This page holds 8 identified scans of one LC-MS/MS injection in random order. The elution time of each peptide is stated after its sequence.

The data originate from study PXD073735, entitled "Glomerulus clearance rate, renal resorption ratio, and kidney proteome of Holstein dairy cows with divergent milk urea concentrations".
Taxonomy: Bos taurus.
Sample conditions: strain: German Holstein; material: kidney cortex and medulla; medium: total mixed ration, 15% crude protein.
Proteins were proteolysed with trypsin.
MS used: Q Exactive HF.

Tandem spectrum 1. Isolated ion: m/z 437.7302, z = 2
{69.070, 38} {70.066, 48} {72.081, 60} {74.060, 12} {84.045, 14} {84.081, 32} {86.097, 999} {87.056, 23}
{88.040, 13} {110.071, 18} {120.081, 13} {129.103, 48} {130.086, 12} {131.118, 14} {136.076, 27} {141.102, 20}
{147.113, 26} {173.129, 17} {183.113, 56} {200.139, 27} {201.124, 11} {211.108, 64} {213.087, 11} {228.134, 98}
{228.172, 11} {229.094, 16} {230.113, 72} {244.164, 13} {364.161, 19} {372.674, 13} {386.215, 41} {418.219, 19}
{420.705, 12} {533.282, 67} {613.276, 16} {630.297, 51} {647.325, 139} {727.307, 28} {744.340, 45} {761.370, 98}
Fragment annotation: 230.113 = y2 +PN, 386.215 = y3 +R, 533.282 = y4 +F, 647.325 = y5 +N, 761.370 = y6 +N, 228.134 = b2 +IN, 213.087 = y2-NH3, 630.297 = y5-NH3, 744.340 = y6-NH3, 372.674 = y6-NH3++, 211.108 = b2-NH3, 200.139 = a2, 229.094 = int(NN), 418.219 = int(NFR), 70.066 = imm(P), 86.097 = imm(L/I), 87.056 = imm(N), 120.081 = imm(F)
Best candidate: INNFRPN
Estimated confidence: firm
Eluted at 20.2 min

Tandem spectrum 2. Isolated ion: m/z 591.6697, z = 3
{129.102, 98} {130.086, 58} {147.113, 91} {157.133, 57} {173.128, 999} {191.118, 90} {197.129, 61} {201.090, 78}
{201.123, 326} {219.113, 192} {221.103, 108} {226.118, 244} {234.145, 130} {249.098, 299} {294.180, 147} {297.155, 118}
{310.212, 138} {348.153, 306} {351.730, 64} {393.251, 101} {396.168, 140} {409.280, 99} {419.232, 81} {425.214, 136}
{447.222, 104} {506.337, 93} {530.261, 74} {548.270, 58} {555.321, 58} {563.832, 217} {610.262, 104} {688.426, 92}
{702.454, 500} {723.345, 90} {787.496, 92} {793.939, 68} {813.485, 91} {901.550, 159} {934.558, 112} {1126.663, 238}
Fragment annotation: 147.113 = y1 +K, 294.180 = y2 +F, 393.251 = y3 +V, 197.129 = y3++, 506.337 = y4 +L, 702.454 = y6 +PV, 351.730 = y6++, 901.550 = y8 +AQ, 1126.663 = y10 +PQ, 563.832 = y10++, 201.123 = b2 +SI, 419.232 = b4 +FA, 548.270 = b5 +E, 129.102 = y1-H2O, 130.086 = y1-NH3, 813.485 = y7-NH3, 555.321 = y10-NH3++, 530.261 = b5-H2O, 173.128 = a2, 191.118 = int(FA-CO), 219.113 = int(FA), 226.118 = int(PQ), 297.155 = int(PQA), 310.212 = int(PVL), 348.153 = int(FAE), 409.280 = int(PVLV), 425.214 = int(PQAQ), 447.222 = int(FAEV)
Best candidate: SIFAEVPQAQPVLVFK
Estimated confidence: firm
Eluted at 76.2 min

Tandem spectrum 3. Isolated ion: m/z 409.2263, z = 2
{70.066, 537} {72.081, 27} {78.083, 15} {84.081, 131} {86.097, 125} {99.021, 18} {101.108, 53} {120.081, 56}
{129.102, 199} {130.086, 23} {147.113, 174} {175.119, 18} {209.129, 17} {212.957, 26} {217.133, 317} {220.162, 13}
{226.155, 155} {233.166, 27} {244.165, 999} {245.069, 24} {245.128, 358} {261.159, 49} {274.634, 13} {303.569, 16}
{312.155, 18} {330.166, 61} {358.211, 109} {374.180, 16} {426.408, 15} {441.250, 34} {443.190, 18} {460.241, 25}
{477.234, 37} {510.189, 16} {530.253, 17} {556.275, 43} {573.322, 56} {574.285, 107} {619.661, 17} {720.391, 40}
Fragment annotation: 147.113 = y1 +K, 244.165 = y2 +P, 460.241 = y4 +TD, 573.322 = y5 +L, 720.391 = y6 +F, 245.128 = b2 +PF, 358.211 = b3 +L, 574.285 = b5 +TD, 129.102 = y1-H2O, 130.086 = y1-NH3, 226.155 = y2-H2O, 441.250 = b4-H2O, 556.275 = b5-H2O, 217.133 = a2, 233.166 = int(FL-CO), 261.159 = int(FL), 312.155 = int(LTD-H2O), 330.166 = int(LTD), 477.234 = int(FLTD), 70.066 = imm(P), 84.081 = imm(K-NH3), 86.097 = imm(L/I), 101.108 = imm(K), 120.081 = imm(F)
Best candidate: PFLTDPK
Estimated confidence: firm
Eluted at 64.3 min

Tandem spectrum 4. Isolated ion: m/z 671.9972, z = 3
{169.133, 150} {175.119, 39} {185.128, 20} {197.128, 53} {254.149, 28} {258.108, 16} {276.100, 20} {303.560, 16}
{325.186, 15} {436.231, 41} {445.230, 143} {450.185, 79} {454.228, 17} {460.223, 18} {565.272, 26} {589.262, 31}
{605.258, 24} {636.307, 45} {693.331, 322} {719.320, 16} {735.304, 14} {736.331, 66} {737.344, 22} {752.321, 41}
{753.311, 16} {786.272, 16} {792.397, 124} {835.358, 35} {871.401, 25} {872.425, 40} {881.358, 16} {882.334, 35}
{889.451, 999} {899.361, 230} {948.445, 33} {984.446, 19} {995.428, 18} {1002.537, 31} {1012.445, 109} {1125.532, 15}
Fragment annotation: 175.119 = y1 +R, 436.231 = y3 +NF, 565.272 = y4 +E, 636.307 = y5 +A, 693.331 = y6 +G, 792.397 = y7 +V, 889.451 = y8 +P, 445.230 = y8++, 1002.537 = y9 +L, 185.128 = b2 +LA, 460.223 = b4 +M[Oxidation]Q, 589.262 = b5 +E, 736.331 = b6 +F, 899.361 = b7 +M[Dioxidation], 1012.445 = b8 +I, 1125.532 = b9 +L, 872.425 = y8-NH3, 881.358 = b7-H2O, 882.334 = b7-NH3, 948.445 = b8-CH4SO, 995.428 = b8-NH3, 984.446 = a8, 169.133 = int(PV-CO), 197.128 = int(PV), 254.149 = int(PVG), 258.108 = int(QE), 276.100 = int(M[Oxidation]Q), 325.186 = int(PVGA), 454.228 = int(PVGAE)
Best candidate: LAM[Oxidation]QEFM[Dioxidation]ILPVGAENFR
Estimated confidence: good
Eluted at 74.4 min

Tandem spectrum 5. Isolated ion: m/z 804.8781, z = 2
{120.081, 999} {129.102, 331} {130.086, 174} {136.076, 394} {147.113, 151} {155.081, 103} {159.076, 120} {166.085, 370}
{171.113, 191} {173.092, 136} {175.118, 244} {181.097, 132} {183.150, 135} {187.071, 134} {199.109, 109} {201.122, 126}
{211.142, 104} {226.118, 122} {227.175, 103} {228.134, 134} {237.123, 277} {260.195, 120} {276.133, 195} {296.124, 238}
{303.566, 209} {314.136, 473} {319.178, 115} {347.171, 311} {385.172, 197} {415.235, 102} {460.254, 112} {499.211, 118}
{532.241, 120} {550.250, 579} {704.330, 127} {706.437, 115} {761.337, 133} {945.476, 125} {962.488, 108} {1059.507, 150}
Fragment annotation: 166.085 = y1 +F, 237.123 = y2 +A, 550.250 = y5 +PTD, 276.133 = b3 +AGF, 347.171 = b4 +A, 460.254 = b5 +L, 704.330 = b7 +DE, 761.337 = b8 +G, 1059.507 = b11 +LAN, 532.241 = y5-H2O, 319.178 = a4, 159.076 = int(EG-CO), 171.113 = int(GL), 181.097 = int(PT-H2O), 187.071 = int(EG), 199.109 = int(PT), 296.124 = int(PTD-H2O), 314.136 = int(PTD), 385.172 = int(PTDA), 120.081 = imm(F)
Best candidate: AGFALDEGLANPTDAF
Estimated confidence: firm
Eluted at 80.5 min

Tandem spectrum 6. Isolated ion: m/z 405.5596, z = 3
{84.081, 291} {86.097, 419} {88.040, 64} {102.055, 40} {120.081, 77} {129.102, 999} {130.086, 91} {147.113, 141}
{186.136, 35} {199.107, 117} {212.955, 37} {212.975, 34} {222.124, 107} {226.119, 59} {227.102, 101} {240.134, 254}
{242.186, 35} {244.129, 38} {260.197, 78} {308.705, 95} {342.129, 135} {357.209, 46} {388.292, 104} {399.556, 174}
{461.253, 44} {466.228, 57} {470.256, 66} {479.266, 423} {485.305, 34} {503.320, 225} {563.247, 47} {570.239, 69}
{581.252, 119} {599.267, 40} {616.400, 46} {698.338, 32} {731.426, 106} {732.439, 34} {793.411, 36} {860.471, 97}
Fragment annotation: 147.113 = y1 +K, 260.197 = y2 +L, 388.292 = y3 +K, 503.320 = y4 +D, 616.400 = y5 +L, 308.705 = y5++, 731.426 = y6 +D, 860.471 = y7 +E, 479.266 = y8++ +P, 599.267 = b5, 129.102 = y1-H2O, 130.086 = y1-NH3, 242.186 = y2-H2O, 186.136 = y3-NH3++, 485.305 = y4-H2O, 357.209 = y6-H2O++, 470.256 = y8-H2O++, 240.134 = b2-H2O, 466.228 = b4-H2O, 581.252 = b5-H2O, 102.055 = a1, 399.556 = parent-H2O+++, 199.107 = int(PE-CO), 227.102 = int(PE), 244.129 = int(DK), 342.129 = int(PED), 570.239 = int(PEDLD), 698.338 = int(PEDLDK), 84.081 = imm(K-NH3), 86.097 = imm(L/I), 88.040 = imm(D)
Best candidate: EKPEDLDKLK
Estimated confidence: firm
Eluted at 43.2 min

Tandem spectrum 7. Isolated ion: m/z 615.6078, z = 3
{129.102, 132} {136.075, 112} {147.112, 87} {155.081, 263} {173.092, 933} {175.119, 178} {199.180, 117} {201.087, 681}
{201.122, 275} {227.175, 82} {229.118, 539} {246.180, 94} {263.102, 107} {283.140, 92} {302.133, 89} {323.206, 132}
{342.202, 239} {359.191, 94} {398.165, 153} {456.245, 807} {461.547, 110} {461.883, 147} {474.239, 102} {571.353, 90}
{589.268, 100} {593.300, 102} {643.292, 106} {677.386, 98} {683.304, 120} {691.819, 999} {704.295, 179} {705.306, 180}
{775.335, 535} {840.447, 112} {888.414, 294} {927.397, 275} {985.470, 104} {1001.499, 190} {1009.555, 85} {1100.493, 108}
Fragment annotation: 359.191 = y3 +PKD, 456.245 = y4 +P, 593.300 = y5 +H, 985.470 = y8 +TYQ, 1100.493 = y9 +D, 643.292 = y11++ +GQ, 691.819 = y12++ +P, 201.087 = b2 +AE, 683.304 = y12-NH3++, 173.092 = a2, 155.081 = int(PG), 263.102 = int(FD), 283.140 = int(PGQ), 323.206 = int(PPK), 398.165 = int(DPGQ), 136.075 = imm(Y)
Best candidate: AEFDPGQDTYQHPPKD
Estimated confidence: firm
Eluted at 33.4 min

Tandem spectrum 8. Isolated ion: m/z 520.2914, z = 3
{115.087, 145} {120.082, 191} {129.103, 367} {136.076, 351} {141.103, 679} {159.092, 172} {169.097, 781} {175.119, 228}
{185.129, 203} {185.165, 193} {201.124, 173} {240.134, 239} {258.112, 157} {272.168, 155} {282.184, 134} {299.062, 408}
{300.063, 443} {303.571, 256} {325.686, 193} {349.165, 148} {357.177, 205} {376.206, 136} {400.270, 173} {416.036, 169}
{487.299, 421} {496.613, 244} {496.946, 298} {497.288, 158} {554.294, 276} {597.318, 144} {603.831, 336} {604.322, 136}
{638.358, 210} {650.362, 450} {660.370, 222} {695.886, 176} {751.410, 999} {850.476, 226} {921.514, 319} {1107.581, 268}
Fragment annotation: 175.119 = y1 +R, 272.168 = y2 +P, 400.270 = y3 +K, 487.299 = y4 +S, 650.362 = y5 +Y, 325.686 = y5++, 751.410 = y6 +T, 376.206 = y6++, 850.476 = y7 +V, 921.514 = y8 +A, 1107.581 = y10 +N[Deamidated]A, 554.294 = y10++, 603.831 = y11++ +V, 660.370 = y12++ +L, 695.886 = y13++ +A, 496.613 = y14+++ +P, 169.097 = b2 +AP, 240.134 = b3 +A, 638.358 = b7, 141.103 = a2, 185.129 = int(AL), 201.124 = int(VT), 282.184 = int(PAL), 357.177 = int(VN[Deamidated]AA), 136.076 = imm(Y), 496.946 = y14+++ M+1
Best candidate: APALVN[Deamidated]AAVTYSKPR
Estimated confidence: good
Eluted at 48.4 min